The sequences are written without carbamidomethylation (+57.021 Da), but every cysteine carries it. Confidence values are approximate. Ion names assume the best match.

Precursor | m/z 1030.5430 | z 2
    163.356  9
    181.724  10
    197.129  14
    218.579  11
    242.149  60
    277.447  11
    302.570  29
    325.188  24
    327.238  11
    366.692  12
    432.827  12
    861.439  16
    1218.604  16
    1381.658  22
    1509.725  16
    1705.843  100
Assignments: 197.129: internal PV; 242.149: b(3); 325.188: internal PVQ; 861.439: y(7); 1218.604: y(10); 1381.658: y(11); 1509.725: y(12); 1705.843: y(14)
Best hit: GAIIPVQYLEDAEEFLPR (high)
Mods: none
Molecular formula: C95H146N22O29
Theoretical neutral mass: 2059.0626 Da
Share of listed intensity explained: 72%
Bond coverage: 6 of 17
Source protein: Uncharacterized protein (ASPBRDRAFT_341015, A0A1L9U753)
Position in protein: 1175-1192
Taxon: Aspergillus brasiliensis
Measured neutral mass: 2059.071 Da

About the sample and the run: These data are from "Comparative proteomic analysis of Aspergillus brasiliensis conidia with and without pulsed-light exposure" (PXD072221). Derived from Aspergillus brasiliensis CBS 101740. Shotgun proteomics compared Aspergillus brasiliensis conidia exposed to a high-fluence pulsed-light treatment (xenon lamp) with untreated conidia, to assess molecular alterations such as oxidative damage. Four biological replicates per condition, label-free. Sample conditions: strain: CBS 101740; material: conidia; treatment: untreated control; dose: 0 J/cm2. Digestion: trypsin. Which instrument? Q Exactive HF.